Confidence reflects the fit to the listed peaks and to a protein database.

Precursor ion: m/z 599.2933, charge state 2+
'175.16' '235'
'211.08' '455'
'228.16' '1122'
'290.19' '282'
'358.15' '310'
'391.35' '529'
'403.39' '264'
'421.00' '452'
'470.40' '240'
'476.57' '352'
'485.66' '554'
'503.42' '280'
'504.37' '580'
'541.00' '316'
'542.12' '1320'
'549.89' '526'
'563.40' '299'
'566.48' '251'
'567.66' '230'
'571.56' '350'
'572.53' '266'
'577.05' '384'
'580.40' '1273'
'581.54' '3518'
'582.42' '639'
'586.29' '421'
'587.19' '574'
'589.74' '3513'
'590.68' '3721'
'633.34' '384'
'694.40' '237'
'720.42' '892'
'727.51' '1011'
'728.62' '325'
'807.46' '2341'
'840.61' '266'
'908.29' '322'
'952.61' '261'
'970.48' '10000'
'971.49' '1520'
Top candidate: VQYSSETLDR
Confidence in the match: 0.99
Modified residues: none | Calculated mass: 1196.5673 Da | Precursor mass error: +3.9 ppm | Intensity explained: 57% | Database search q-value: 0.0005 | Residues the ladder does not order: none
Fragment ions: y1 = 175.16; y2 = 290.19; y3 = 403.39; y4 = 504.37; y5 = 633.34; y6 = 720.42; y7 = 807.46; y8 = 970.48; y9 2+ = 549.89; b2 = 228.16; b3 = 391.35; b6 = 694.40; y8-H2O = 952.61; b2-NH3 = 211.08; parent-H2O 2+ = 590.68; y8 13C = 971.49

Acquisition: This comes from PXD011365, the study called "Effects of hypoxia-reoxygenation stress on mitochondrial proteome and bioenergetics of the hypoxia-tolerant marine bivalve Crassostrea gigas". Sample origin: Magallana gigas. Recorded for this sample: material: gill mitochondria. The peptides result from digestion with trypsin. Ion dissociation was performed by CID. Expect fragment mass errors of up to 0.5 m/z.